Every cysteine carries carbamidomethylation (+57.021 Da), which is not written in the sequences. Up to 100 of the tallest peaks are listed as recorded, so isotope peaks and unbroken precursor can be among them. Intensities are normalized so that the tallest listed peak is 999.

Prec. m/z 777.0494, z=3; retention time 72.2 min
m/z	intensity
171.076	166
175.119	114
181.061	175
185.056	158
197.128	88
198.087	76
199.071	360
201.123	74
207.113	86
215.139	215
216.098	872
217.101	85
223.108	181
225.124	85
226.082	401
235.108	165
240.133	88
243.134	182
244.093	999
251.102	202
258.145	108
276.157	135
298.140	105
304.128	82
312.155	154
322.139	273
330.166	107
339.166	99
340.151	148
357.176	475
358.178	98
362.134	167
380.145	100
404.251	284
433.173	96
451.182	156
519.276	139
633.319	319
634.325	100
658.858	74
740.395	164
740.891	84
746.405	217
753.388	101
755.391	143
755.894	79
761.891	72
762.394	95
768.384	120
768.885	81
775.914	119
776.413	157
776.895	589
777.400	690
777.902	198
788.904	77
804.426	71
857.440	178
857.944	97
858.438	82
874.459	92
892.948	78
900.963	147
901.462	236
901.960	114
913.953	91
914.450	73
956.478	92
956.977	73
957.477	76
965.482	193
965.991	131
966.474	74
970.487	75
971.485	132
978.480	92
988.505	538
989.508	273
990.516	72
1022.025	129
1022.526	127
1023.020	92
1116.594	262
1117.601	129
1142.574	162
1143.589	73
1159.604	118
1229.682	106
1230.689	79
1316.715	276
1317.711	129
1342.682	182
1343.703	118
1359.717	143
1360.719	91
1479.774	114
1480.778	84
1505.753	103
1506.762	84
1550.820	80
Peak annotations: int(SL) 201.123; int(YA-CO) 207.113; int(EL-CO) 215.139; a2 216.098; a2 isotope 217.101; int(SY-CO) 223.108; int(EL-H2O) 225.124; b2-H2O 226.082; int(YA) 235.108; int(EL) 243.134; b2 244.093; int(SY) 251.102; y2-H2O 258.145; y2 276.157; int(SYA-H2O) 304.128; int(LES-H2O) 312.155; int(SYA) 322.139; int(LES) 330.166; b3-H2O 339.166; b3-NH3 340.151; b3 357.176; b3 isotope 358.178; int(ESY-H2O) 362.134; int(ESY) 380.145; y3 404.251; int(ESYA) 451.182; y4 519.276; y5 633.319; y5 isotope 634.325; y6 746.405; y12-NH3^2+ 753.388; y12^2+ 761.891; y12^2+ isotope 762.394; y13-NH3^2+ 788.904; y7-NH3 857.440; y7-NH3 isotope 858.438; y7 874.459; y15-NH3^2+ 913.953; y15-NH3^2+ isotope 914.450; y8-H2O 970.487; y8-NH3 971.485; y16-NH3^2+ 978.480; y8 988.505; y8 isotope 989.508; y8 2nd isotope 990.516; y9-NH3 1142.574; y9 1159.604; y11-NH3 1342.682; y11 1359.717; y11 isotope 1360.719; y12-NH3 1505.753; y12-NH3 isotope 1506.762
Interpretation: NELESYAYSLK[+43.0058]NQINDKEK
Match probability: 75%
Competing matches: n/a
Observed mass: 2328.126 Da

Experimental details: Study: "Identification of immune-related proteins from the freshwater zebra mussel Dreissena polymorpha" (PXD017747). Biological source: Dreissena polymorpha. The proteins underwent trypsin digestion. The mass spectrometer used for acquisition was Q Exactive HF.